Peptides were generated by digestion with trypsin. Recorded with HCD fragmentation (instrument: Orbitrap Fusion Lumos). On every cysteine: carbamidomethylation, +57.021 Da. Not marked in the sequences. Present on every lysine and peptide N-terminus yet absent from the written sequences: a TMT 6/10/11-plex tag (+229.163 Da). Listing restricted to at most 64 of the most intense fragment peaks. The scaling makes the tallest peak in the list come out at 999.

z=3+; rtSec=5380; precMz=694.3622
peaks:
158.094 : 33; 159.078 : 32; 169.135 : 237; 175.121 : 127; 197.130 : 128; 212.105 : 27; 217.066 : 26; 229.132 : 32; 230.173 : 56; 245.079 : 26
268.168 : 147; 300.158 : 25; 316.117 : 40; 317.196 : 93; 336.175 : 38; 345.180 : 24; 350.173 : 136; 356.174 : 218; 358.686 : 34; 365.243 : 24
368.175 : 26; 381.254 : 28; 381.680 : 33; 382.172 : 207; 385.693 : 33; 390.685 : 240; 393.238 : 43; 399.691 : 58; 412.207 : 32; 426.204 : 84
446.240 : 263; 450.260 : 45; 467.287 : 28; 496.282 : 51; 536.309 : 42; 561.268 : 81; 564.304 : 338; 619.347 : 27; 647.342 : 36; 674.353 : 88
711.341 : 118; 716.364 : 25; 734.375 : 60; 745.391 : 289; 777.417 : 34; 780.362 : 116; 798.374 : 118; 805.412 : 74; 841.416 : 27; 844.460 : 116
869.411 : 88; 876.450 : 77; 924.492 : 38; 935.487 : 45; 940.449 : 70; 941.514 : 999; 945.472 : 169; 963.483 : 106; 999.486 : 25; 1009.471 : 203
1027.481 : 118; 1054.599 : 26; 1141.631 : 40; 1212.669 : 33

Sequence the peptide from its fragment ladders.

The precursor m/z of 694.3622 at charge 3+ translates to a neutral mass of 2080.065 Da.

y ladder, starting at 19.018 for water plus a proton, read from the C-terminus:
y1 175.121: +156.103 = R
y3 317.196: +142.075 = maybe A + A
y4 446.240: +129.044 = E
y5 561.268: +115.028 = D
y6 674.353: +113.085 = L/I
y7 745.391: +71.038 = A
y8 844.460: +99.069 = V
y9 941.514: +97.054 = P
y10 1054.599: +113.085 = L/I
y11 1141.631: +87.032 = S
y12 1212.669: +71.038 = A
Whole peptide (MH+) minus the last y ion: 868.40 = a gap of unknown composition

b ions in order from the N-terminus, measured from a proton (1.007):
b1 393.238: +392.231 = Y with the terminal +229.16
b2 450.260: +57.022 = G
b3 564.304: +114.044 = N
b4 711.341: +147.037 = M(+15.99)
b5 798.374: +87.033 = S
b6 869.411: +71.037 = A
b7 940.449: +71.038 = A
b8 1027.481: +87.032 = S

These singly charged ions give only part of the sequence: YGNM(+15.99)SAASLPVALDE[142.075 Da]R. L = Leu or Ile.

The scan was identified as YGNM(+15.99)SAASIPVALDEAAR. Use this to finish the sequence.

142.075 Da is AA, whose residues add up to 142.074.
Calculated mass 2080.046 Da; observed 2080.065 Da.

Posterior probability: 0.99
Annotation: 941.514 -> y9+; 564.304 -> b3+; 745.391 -> y7+; 446.240 -> y4+; 169.135 -> internal PV-CO; 1009.471 -> b8-H2O+; 268.168 -> internal PVA; 197.130 -> internal PV; 175.121 -> y1+; 1027.481 -> b8+; 798.374 -> b5+; 711.341 -> b4+; 844.460 -> y8+; 780.362 -> b5-H2O+; 963.483 -> b8-CH4SO+; 317.196 -> y3+; 869.411 -> b6+; 674.353 -> y6+; 561.268 -> y5+; 876.450 -> b7-CH4SO+; 805.412 -> b6-CH4SO+; 940.449 -> b7+; 734.375 -> b5-CH4SO+; 230.173 -> intact tag; 496.282 -> internal PVALD; 450.260 -> b2+; 393.238 -> b1+; 536.309 -> a3+; 316.117 -> internal DEA; 1141.631 -> y11+; 924.492 -> y9-NH3+; 647.342 -> b4-CH4SO+; 158.094 -> y1-NH3+; 1212.669 -> y12+; 159.078 -> internal SA; 229.132 -> y2-NH3+; 381.254 -> internal IPVA; 841.416 -> a6+; 1054.599 -> y10+; 245.079 -> internal DE; 999.486 -> a8+; 300.158 -> internal ALD; 365.243 -> a1+